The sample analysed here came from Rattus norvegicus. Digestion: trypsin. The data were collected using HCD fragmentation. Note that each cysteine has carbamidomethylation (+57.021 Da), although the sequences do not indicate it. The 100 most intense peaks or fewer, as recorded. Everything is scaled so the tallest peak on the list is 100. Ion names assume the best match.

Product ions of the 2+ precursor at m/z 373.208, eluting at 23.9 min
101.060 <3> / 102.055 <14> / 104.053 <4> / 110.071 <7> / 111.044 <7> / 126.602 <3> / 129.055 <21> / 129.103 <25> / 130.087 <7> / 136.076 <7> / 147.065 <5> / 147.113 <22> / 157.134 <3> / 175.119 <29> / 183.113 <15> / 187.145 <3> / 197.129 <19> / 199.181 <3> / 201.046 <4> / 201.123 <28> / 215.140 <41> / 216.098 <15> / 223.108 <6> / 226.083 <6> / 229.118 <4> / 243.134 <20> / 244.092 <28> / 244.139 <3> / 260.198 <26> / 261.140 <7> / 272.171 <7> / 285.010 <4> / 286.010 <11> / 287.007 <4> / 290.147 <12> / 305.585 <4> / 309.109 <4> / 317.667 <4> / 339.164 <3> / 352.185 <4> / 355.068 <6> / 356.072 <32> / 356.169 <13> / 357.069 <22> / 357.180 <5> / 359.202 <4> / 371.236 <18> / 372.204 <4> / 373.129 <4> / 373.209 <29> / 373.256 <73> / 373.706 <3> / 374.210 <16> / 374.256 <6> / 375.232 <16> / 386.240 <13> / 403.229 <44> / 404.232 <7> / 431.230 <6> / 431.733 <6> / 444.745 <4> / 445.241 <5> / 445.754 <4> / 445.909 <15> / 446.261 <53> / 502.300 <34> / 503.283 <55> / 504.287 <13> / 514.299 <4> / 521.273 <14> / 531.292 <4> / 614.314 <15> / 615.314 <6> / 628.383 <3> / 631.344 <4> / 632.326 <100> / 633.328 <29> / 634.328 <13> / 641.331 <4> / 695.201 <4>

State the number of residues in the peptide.
Length: 7 residues.

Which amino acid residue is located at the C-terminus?
Lysine, i.e. K.

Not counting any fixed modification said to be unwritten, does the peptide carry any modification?
No modifications to list.

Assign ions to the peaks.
{"102.055": "imm(E)", "129.103": "y1-H2O", "130.087": "y1-NH3", "147.113": "y1", "215.140": "a2", "243.134": "b2", "244.092": "GAD internal", "244.139": "b2 isotope", "260.198": "y2", "357.180": "GADI internal", "373.209": "precursor++", "446.261": "y4", "503.283": "y5", "504.287": "y5 isotope", "614.314": "y6-H2O", "615.314": "y6-H2O isotope", "632.326": "y6", "633.328": "y6 isotope", "634.328": "y6 2nd isotope"}

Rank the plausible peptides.
* LEGADIK | 98%

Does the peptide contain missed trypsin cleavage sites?
No missed cleavages.

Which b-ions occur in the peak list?
b2.